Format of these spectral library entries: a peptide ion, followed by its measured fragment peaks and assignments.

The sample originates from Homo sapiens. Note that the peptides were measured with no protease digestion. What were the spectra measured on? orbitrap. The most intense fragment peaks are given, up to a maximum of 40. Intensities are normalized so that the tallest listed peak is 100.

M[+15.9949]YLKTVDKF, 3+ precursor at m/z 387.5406
84.081	37	immonium K-NH3
85.040	8	?
86.097	34	immonium L/I
107.050	11	?
110.072	6	?
120.081	90	immonium F
129.103	100	?
136.076	50	immonium Y
166.087	21	y1
167.079	11	?
171.077	20	?
173.129	10	?
189.088	8	?
201.124	6	?
209.092	7	?
219.114	10	?
226.119	27	?
244.130	23	?
249.160	16	?
282.109	14	?
287.139	9	?
294.182	17	y2
332.197	12	?
369.216	7	y6++
409.209	32	y3
415.236	17	?
466.760	9	?
508.279	13	y4
589.332	7	b5-CH4SO
609.326	12	y5
660.409	11	?
785.321	8	?
949.537	11	?
966.540	9	?
1050.598	7	?
1061.565	9	?
1078.579	34	?
1096.605	41	?
1114.620	7	?
1159.667	15	?
Est. probability: 0.99

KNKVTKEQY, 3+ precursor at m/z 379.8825
84.045	11	immonium E-H2O
84.082	100	immonium K-NH3
102.056	7	immonium E
120.081	4	?
129.103	49	?
136.076	61	immonium Y
154.087	13	?
165.055	25	?
172.098	8	?
182.082	27	y1
195.114	6	?
197.129	10	?
209.092	7	?
226.119	14	b2-NH3
230.151	6	?
233.132	5	?
243.146	11	b2
285.703	7	?
293.114	5	y2-NH3
342.216	6	int NKV
354.216	5	b3-NH3
358.871	7	?
359.197	13	?
368.530	12	?
371.243	6	b3
397.230	4	?
406.242	5	b7-NH3++
422.156	5	y3-NH3
425.288	27	?
442.315	5	?
461.759	4	?
651.299	6	y5-NH3
668.327	6	y5
682.390	6	?
876.494	11	?
1021.540	9	?
1039.557	12	?
1057.569	39	?
1085.566	12	?
1120.587	8	?
Est. probability: 0.99

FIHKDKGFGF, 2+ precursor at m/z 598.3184
84.082	8	immonium K-NH3
86.097	19	immonium L/I
110.072	48	immonium H
120.081	44	immonium F
129.103	11	?
166.087	11	y1
177.103	10	?
205.098	6	y2-H2O
223.108	16	y2
226.119	4	?
233.165	45	a2
248.150	4	?
251.151	5	int IH
261.161	3	b2
266.162	13	int HK
343.194	8	?
357.191	14	?
371.705	6	?
372.226	6	int KDK
380.210	7	b3-H2O
385.702	14	?
394.707	11	?
398.220	19	b3
445.238	3	?
459.236	6	y8-H2O++
468.242	100	y8++
473.271	6	?
487.270	5	b8++
509.287	4	b4-NH3
515.781	4	b9++
524.784	13	y9++
555.294	9	y5
576.315	8	?
580.799	6	?
633.338	5	?
670.321	23	y6
713.374	12	?
770.398	9	?
798.412	41	y7
935.475	32	y8
Est. probability: 0.99

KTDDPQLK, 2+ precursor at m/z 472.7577
70.066	49	immonium P
72.082	4	?
84.045	8	immonium Q-NH3
84.082	84	immonium K-NH3
86.097	8	immonium L/I
87.056	4	?
101.108	4	a1
102.056	5	?
110.072	7	?
115.087	4	?
129.103	100	y1-H2O
130.087	8	y1-NH3
141.103	7	?
147.113	10	y1
154.087	5	?
169.098	5	?
197.129	6	?
199.108	4	?
200.140	3	?
201.135	3	?
226.119	14	?
226.156	16	?
260.197	8	y2
323.207	4	?
339.204	7	int PQL
357.213	3	?
379.056	4	?
397.067	4	?
425.061	4	?
442.194	3	b4-H2O
443.179	6	b4-NH3
460.204	12	b4
463.747	3	precursor-H2O++
464.244	5	precursor-NH3++
485.310	43	y4
573.268	3	?
600.334	5	y5
668.287	3	b6-NH3
715.363	4	y6
816.404	5	y7
Est. probability: 0.99

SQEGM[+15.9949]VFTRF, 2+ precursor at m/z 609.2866
84.045	7	immonium E-H2O
84.082	22	?
86.097	33	?
105.067	68	?
110.072	11	?
120.081	20	immonium F
129.103	30	?
136.076	17	?
175.087	8	?
181.061	33	?
199.072	19	b2-NH3
203.083	7	?
213.220	7	?
216.099	89	b2
221.092	11	?
223.108	14	?
241.083	6	?
316.096	10	?
322.187	13	y2
328.115	8	b3-NH3
345.141	10	b3
349.114	11	?
373.209	8	?
423.237	27	y3
487.190	6	?
496.151	7	?
550.767	9	?
556.765	9	y9-H2O++
570.305	58	y4
669.374	51	y5
752.407	13	y6-CH4SO
809.432	75	y7-CH4SO
816.409	14	y6
855.417	7	y7-H2O
873.429	52	y7
920.460	10	?
938.474	100	y8-CH4SO
984.469	6	y8-H2O
1002.473	68	y8
1049.505	7	?
Est. probability: 0.99